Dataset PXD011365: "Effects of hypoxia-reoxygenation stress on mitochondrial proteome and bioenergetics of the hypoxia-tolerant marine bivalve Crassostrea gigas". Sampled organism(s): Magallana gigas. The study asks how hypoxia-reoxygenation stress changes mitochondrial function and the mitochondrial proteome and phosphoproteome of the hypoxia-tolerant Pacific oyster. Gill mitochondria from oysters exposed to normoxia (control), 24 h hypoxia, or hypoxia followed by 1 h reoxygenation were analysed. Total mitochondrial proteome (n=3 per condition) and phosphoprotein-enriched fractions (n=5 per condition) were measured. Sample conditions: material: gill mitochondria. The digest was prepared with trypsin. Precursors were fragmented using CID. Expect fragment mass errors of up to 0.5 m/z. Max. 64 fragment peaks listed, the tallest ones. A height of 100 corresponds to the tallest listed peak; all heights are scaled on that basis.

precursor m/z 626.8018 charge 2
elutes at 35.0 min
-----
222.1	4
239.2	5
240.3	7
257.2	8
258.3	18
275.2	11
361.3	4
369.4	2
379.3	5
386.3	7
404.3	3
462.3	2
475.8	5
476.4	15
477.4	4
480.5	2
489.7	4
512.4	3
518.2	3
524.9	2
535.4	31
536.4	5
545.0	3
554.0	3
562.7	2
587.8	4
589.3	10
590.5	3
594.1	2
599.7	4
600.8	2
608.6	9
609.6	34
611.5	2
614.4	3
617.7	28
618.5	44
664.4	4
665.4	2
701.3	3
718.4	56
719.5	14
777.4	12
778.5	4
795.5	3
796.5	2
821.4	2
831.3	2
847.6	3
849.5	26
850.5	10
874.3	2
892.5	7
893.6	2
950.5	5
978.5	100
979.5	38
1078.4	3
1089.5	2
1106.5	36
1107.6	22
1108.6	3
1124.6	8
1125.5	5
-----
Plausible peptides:
1. GFRDLEMEQK (confidence 99%)
PTMs: none
Calculated monoisotopic mass: 1251.5918 Da
Precursor error: -2.2 ppm
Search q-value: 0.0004
Measured neutral mass: 1251.589 Da
Order not fixed by the main ion series: G1-F2
Assigned peaks: 275.2 = y2, 404.3 = y3, 535.4 = y4, 664.4 = y5, 777.4 = y6, 892.5 = y7, 524.9 = y8^2, 361.3 = b3, 476.4 = b4, 589.3 = b5, 718.4 = b6, 849.5 = b7, 978.5 = b8, 1106.5 = b9, 257.2 = y2-H2O, 258.3 = y2-NH3, 386.3 = y3-H2O, 518.2 = y4-NH3, 701.3 = b6-NH3, 1089.5 = b9-NH3, 950.5 = a8, 617.7 = prec-H2O^2, 477.4 = b4 M+1, 536.4 = y4 M+1, 719.5 = b6 M+1, 778.5 = y6 M+1, 850.5 = b7 M+1, 893.6 = y7 M+1, 979.5 = b8 M+1, 1107.6 = b9 M+1